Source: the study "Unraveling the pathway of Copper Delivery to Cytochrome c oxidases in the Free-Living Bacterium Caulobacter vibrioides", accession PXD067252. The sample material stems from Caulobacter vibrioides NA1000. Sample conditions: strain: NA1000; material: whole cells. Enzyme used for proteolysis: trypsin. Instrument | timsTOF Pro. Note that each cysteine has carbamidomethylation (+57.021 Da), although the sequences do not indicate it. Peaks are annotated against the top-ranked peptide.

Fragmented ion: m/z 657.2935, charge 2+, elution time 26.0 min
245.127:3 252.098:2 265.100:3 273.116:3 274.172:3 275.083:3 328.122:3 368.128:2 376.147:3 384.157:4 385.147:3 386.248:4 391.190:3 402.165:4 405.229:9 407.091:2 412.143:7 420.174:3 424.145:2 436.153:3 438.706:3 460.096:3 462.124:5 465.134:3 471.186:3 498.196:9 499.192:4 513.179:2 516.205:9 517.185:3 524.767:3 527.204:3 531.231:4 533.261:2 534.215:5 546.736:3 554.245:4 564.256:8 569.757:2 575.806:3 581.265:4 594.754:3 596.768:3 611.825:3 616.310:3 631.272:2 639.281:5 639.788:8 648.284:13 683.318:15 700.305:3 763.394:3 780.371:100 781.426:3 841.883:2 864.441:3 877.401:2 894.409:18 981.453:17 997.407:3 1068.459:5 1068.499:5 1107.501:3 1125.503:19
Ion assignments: 405.229: y3 | 683.318: y5 | 780.371: y6 | 894.409: y7 | 981.453: y8 | 1125.503: y10 | 420.174: b5 | 534.215: b6 | 631.272: b7 | 1107.501: y10-H2O | 554.245: y10-H2O^2+ | 402.165: b5-H2O | 516.205: b6-H2O | 517.185: b6-NH3 | 648.284: precursor-H2O^2+
Call: STGSSNPYN[Deamidated]MVR (prob. 98%)
Modifications: deamidation on N9 | Elemental formula: C53H84N16O21S | Calculated monoisotopic mass: 1312.5718 Da | Precursor error: +0.5 ppm | Intensity explained: 57% | Cleavages seen: 6 of 11 | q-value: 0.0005 | Protein: Small ribosomal subunit protein uS5 (rpsE, B8H4F1) | Observed mass: 1312.572 Da | Order not shown by the fragments: S1-T2, G3-S4, Y8-N9, M10-R12